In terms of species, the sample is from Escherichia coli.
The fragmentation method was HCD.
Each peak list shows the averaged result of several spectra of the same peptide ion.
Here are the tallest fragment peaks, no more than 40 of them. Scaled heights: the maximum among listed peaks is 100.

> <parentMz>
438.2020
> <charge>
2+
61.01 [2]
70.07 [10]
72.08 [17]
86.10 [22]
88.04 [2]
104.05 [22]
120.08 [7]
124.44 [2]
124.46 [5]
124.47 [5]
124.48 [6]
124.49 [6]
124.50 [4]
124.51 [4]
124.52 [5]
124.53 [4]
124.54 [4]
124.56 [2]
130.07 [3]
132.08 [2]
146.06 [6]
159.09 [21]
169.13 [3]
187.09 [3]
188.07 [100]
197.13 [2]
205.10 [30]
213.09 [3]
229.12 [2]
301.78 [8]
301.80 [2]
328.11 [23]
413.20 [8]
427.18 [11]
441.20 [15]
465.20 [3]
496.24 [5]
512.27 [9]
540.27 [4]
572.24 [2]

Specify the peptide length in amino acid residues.
7 residues in total.

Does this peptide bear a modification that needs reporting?
None to report.

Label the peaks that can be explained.
y1 (205.10), b2 (197.13), b4 (427.18), b5 (540.27), y1-18 (187.09), a2 (169.13), a5 (512.27), int(PDD) (328.11), int(PDDL) (441.20), int(PDDLM) (572.24), imm(P) (70.07), imm(V) (72.08), imm(L/I) (86.10), imm(D) (88.04), imm(M) (104.05), imm(W) (159.09)

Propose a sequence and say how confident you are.
VPDDLMW, near certain

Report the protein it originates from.
Uncharacterized protein YaiL (yaiL, P51024), residues 173 to 179.

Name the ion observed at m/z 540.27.
Peak m/z 540.27 -> b5: the first 5 residues (VPDDL), charge 1+.

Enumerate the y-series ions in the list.
y1.

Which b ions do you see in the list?
b2, b4 and b5.